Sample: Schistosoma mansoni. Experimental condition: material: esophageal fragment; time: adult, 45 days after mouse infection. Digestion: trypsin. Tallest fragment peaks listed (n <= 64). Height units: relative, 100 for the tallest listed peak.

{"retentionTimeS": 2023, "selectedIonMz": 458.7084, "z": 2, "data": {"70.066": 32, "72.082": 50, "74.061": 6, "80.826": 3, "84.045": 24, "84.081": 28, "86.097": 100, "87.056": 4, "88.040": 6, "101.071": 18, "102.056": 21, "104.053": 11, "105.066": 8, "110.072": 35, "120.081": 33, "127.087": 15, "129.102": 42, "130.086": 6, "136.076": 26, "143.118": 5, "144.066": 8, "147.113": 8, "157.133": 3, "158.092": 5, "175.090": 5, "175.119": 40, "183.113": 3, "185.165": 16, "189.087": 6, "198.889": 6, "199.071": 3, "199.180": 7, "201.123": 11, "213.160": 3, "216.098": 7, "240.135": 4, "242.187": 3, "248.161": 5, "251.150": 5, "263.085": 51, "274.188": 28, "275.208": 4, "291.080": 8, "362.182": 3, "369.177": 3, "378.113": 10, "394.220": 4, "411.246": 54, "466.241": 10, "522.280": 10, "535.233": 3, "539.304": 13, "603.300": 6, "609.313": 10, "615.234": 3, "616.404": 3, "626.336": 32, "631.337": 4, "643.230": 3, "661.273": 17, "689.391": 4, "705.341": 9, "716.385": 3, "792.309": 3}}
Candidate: C[+39.9949]FSQHVR
Reliability: 0.75
Fragment assignments: 175.119: y1, 274.188: y2, 411.246: y3, 539.304: y4, 626.336: y5, 291.080: b2, 378.113: b3, 643.230: b5, 158.092: y1-NH3, 394.220: y3-NH3, 522.280: y4-NH3, 609.313: y5-NH3, 263.085: a2, 615.234: a5, 216.098: SQ internal, 72.082: immonium V, 84.045: immonium Q-NH3, 101.071: immonium Q, 110.072: immonium H, 120.081: immonium F